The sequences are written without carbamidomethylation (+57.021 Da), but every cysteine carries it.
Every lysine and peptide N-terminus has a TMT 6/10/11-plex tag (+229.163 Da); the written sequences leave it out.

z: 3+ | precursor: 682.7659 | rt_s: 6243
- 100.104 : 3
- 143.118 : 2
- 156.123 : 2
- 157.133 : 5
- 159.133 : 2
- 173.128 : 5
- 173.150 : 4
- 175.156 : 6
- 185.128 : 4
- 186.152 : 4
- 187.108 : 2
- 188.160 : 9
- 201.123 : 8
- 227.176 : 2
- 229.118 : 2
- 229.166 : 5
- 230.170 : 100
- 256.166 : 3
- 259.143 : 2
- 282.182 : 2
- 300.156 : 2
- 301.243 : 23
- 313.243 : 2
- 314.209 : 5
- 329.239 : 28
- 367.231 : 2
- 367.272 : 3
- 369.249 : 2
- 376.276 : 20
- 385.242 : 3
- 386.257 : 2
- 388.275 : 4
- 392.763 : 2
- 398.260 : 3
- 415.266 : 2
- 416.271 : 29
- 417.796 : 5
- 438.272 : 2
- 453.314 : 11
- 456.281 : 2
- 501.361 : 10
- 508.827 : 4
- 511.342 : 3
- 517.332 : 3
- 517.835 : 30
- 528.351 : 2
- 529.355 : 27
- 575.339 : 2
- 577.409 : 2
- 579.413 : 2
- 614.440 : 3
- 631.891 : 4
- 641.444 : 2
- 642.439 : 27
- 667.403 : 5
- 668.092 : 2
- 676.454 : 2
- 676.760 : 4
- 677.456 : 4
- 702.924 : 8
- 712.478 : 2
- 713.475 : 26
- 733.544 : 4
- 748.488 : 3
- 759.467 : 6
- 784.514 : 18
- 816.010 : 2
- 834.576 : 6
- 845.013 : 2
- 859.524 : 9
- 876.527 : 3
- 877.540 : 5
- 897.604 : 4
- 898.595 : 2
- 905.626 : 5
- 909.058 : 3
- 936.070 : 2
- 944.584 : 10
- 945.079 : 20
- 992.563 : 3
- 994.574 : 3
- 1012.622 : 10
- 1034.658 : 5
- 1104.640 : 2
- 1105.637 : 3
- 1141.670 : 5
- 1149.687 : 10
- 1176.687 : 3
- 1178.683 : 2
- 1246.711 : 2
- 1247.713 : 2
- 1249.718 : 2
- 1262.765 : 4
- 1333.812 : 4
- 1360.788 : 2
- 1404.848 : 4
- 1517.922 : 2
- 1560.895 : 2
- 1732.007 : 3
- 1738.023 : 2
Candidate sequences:
1. VSLLAAIDEATKK | 99%
Error: +2.6 ppm
Intensity explained: 77%
Backbone bonds with an ion: 12 of 12
Protein: Apolipoprotein A-I (APOA1, P02648)
Position in protein: 250-262
Order not fixed by the main ion series: none
Marked peaks:
157.133  internal LA-CO
173.128  internal SL-CO
185.128  internal LA
201.123  internal SL
227.176  internal LL
229.118  internal ID
230.170  whole tag
256.166  internal LAA
300.156  internal AID
301.243  a1
314.209  internal SLL
329.239  b1
367.272  y2++
369.249  internal LLAA
376.276  y1
385.242  internal SLLA
388.275  a2
398.260  b2-H2O
416.271  b2
417.796  y3++
453.314  y4++
501.361  a3
508.827  y5-H2O++
511.342  b3-H2O
517.835  y5++
529.355  b3
575.339  y6++
614.440  a4
631.891  y7++
642.439  b4
667.403  y8++
676.760  precursor-H2O+++
702.924  y9++
713.475  b5
733.544  y2
759.467  y10++
784.514  b6
816.010  y11++
834.576  y3
859.524  y12++
897.604  b7
905.626  y4
1012.622  b8
1034.658  y5
1141.670  b9
1149.687  y6
1262.765  y7
1333.812  y8
1404.848  y9
1517.922  y10

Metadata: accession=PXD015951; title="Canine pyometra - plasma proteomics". The sample was prepared from Canis lupus familiaris. Plasma proteome profiles of dogs with pyometra, a uterine inflammatory disease from secondary bacterial infection, were compared with clinically healthy dogs. Six healthy and six affected bitches were analysed with TMT sixplex labelling, with a pooled internal standard in each set. Proteolysis: trypsin. Instrument = Q Exactive Plus.